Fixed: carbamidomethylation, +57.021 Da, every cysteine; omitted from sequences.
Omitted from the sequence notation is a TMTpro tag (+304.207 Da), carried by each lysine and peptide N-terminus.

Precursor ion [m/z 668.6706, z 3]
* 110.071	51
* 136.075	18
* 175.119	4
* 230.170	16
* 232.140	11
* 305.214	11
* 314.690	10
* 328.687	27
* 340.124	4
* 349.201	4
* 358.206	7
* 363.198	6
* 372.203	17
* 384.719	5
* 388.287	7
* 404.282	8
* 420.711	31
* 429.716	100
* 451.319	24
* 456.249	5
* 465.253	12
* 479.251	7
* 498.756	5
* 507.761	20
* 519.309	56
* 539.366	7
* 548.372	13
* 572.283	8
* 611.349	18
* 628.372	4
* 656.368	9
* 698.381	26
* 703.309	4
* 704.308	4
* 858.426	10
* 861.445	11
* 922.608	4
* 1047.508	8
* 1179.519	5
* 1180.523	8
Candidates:
1) VDHSDVGEYSCK, probability 99%
Modified residues: only the fixed ones
Calculated monoisotopic mass: 2002.9915 Da
Error: -0.8 ppm
Bond coverage: 11 of 11
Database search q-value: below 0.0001
Protein: Titin (TTN, Q8WZ42)
Observed mass: 2002.990 Da
Order not fixed by the main ion series: none
Interpreted peaks:
mz,ion
429.716,b(5)²⁺
519.309,b(2)
110.071,imm(H)
420.711,b(5)-H2O²⁺
328.687,b(3)²⁺
698.381,y(3)
451.319,y(1)
507.761,b(7)²⁺
136.075,imm(Y)
611.349,y(2)
372.203,b(4)²⁺
305.214,tag ion
861.445,y(4)
858.426,b(5)
656.368,b(3)
404.282,b(1)
572.283,b(8)²⁺
1047.508,y(6)
479.251,b(6)²⁺
363.198,b(4)-H2O²⁺
498.756,b(7)-H2O²⁺
628.372,a(3)
340.124,internal-DHS

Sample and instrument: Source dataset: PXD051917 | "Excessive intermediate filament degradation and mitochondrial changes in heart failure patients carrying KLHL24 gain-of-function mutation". The material is from Homo sapiens. Peptides were generated by digestion with trypsin. Data were collected with HCD fragmentation on Orbitrap Exploris 480.